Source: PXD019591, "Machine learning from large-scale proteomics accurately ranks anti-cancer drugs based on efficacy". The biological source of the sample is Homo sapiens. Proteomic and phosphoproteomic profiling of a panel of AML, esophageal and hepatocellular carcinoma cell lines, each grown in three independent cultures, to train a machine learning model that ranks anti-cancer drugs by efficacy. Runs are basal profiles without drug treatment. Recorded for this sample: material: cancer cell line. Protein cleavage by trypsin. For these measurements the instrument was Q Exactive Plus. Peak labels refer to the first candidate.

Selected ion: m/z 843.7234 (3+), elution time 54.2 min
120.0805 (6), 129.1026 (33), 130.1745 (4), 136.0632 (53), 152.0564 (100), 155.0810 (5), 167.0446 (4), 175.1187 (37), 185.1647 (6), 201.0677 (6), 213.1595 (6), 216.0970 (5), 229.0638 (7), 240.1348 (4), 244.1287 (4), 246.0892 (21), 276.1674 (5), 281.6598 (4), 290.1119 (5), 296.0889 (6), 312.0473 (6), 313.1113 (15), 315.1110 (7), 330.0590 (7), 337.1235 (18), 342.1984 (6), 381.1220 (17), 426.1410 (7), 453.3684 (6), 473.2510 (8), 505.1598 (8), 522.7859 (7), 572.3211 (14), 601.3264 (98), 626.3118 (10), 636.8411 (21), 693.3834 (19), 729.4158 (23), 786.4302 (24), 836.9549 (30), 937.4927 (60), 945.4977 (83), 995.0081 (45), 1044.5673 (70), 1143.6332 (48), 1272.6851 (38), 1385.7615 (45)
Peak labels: 175.12 -> y1 +R, 601.33 -> y5, 729.42 -> y6 +K, 945.50 -> y8 +SE, 473.25 -> y8(2+), 1044.57 -> y9 +V, 522.79 -> y9(2+), 1143.63 -> y10 +V, 572.32 -> y10(2+), 1272.69 -> y11 +E, 636.84 -> y11(2+), 1385.76 -> y12 +L, 693.38 -> y12(2+), 786.43 -> y14(2+) +SV, 836.95 -> y15(2+) +T, 937.49 -> y17(2+) +SN, 995.01 -> y18(2+) +D, 246.09 -> b2 +MN, 244.13 -> y4-NH3(2+), 229.06 -> b2-NH3, 315.11 -> b3-H3PO4, 185.16 -> VL-CO internal, 213.16 -> VL internal, 216.10 -> NT internal, 342.20 -> VLE internal
Best match: MNS(ph)QDSNTSVLEVVSEKPLSER (prob. 0.99)
Chemical formula: C100H170N29O43PS | Share of listed intensity explained: 69% | Bond coverage: 13 of 21 | Protein match: DNA helicase MCM8 (MCM8, Q9UJA3) | Protein positions: 628-649 | Protein's organism: Homo sapiens | Observed mass: 2528.148 Da